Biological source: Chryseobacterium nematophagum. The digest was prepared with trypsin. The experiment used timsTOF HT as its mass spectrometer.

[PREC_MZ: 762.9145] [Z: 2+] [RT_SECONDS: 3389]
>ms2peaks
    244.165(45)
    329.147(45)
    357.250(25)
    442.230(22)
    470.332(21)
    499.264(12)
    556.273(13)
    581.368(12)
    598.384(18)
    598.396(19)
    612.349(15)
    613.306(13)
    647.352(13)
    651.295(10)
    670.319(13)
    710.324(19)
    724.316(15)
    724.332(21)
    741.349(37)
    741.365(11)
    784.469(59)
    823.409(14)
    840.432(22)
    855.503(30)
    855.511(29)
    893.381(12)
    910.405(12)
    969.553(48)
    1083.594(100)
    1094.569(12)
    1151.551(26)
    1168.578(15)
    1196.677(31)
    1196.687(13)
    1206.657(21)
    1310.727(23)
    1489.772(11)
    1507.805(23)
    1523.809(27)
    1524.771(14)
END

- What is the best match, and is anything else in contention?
  DVNLNNAWQLIPK, near certain, 99%

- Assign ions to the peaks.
  244.165 y(2)+
329.147 b(3)+
357.250 y(3)+
442.230 b(4)+
470.332 y(4)+
499.264 internal AWQL
556.273 b(5)+
581.368 y(5)-NH3+
598.396 y(5)+
647.352 y(11)-NH3++
670.319 b(6)+
724.332 b(7)-NH3+
741.349 b(7)+
784.469 y(6)+
855.511 y(7)+
910.405 b(8)-NH3+
969.553 y(8)+
1083.594 y(9)+
1151.551 b(10)-NH3+
1168.578 b(10)+
1196.677 y(10)+
1310.727 y(11)+